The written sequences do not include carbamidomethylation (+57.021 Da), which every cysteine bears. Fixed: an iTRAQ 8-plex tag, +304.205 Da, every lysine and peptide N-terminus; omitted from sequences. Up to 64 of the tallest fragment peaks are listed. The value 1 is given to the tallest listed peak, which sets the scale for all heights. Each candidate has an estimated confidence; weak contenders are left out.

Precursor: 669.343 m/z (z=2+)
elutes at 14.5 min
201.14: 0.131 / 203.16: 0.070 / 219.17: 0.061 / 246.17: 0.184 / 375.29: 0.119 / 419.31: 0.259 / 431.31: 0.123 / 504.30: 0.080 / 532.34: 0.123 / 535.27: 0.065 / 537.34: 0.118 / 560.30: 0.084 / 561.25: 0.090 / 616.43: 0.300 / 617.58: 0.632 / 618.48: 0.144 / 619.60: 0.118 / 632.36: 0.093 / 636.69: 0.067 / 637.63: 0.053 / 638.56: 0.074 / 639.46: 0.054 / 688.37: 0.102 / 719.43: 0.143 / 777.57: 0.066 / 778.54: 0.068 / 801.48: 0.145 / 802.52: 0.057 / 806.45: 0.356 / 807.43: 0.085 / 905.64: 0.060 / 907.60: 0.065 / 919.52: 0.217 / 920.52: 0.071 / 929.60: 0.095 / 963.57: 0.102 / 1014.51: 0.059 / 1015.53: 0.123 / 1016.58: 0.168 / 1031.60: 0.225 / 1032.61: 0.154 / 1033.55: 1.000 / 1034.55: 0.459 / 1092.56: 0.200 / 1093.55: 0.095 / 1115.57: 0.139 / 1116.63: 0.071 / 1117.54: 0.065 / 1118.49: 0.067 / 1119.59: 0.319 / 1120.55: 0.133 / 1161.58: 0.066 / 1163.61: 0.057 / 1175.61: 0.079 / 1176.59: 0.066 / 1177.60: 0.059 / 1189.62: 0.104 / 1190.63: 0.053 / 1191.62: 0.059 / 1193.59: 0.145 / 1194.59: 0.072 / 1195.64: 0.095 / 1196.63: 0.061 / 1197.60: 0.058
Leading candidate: NLSSAGEEAR
Chance of being right: 0.90
Molecular formula: C47[13C]7H92N17[15N]O21
Calculated monoisotopic mass: 1336.6890 Da
Share of listed intensity explained: 27%
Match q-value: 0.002
Observed mass: 1336.671 Da
Order taken from the database: none
Explained peaks: y2 (246.17); y3 (375.29); y4 (504.30); y5 (561.25); y6 (632.36); y7 (719.43); y8 (806.45); y9 (919.52); b1 (419.31); b2 (532.34); b5 (777.57); b7 (963.57); b8 (1092.56); b9 (1163.61); b4-H2O (688.37); y8 isotope (807.43); y9 isotope (920.52); b8 isotope (1093.55)

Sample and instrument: The sample was taken from Rattus rattus. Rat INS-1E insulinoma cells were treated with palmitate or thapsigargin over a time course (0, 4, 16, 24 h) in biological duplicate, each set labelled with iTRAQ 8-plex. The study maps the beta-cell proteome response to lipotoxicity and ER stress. Proteins were subjected to digestion with trypsin. Fragmentation was carried out by CID, with LTQ Orbitrap Velos as the instrument. Fragments were measured at unit resolution, so match them within 0.5 m/z.